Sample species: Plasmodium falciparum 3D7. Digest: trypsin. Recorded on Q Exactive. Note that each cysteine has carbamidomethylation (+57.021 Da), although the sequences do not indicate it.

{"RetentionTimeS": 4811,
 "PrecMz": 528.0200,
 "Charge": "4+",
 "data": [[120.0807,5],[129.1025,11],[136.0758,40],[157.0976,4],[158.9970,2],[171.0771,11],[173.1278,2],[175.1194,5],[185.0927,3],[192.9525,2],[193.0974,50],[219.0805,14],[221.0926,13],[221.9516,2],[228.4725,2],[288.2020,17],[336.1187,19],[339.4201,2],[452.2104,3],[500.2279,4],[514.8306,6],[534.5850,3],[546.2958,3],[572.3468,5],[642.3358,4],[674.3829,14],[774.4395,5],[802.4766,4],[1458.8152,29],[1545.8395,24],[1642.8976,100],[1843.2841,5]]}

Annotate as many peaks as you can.
y(1)+ = 175.1194, y(2)+ = 288.2020, y(4)+ = 546.2958, y(5)+ = 674.3829, y(6)+ = 802.4766, y(8)++ = 514.8306, y(9)++ = 572.3468, y(12)+ = 1458.8152, y(13)+ = 1545.8395, y(14)+ = 1642.8976, b(2)+ = 221.0926, b(3)+ = 336.1187, a(2)+ = 193.0974, int PS-CO = 157.0976, int PS = 185.0927, imm(Y) = 136.0758

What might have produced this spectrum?
GYDMPSSLDDLLKKEEIR
How sure: confident, 99%

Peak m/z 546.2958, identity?
m/z 546.2958 is identified as y(4)+, representing the last 4 residues (EEIR), charge 1+.

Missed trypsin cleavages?
2 altogether: after K13 and K14.

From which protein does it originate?
Major facilitator superfamily-related transporter, putative (PF3D7_1129900, Q8II64), residues 56 to 73.

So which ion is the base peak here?
The peak at m/z 1642.8976 is assigned to y(14)+, which represents the last 14 residues (PSSLDDLLKKEEIR), charge 1+.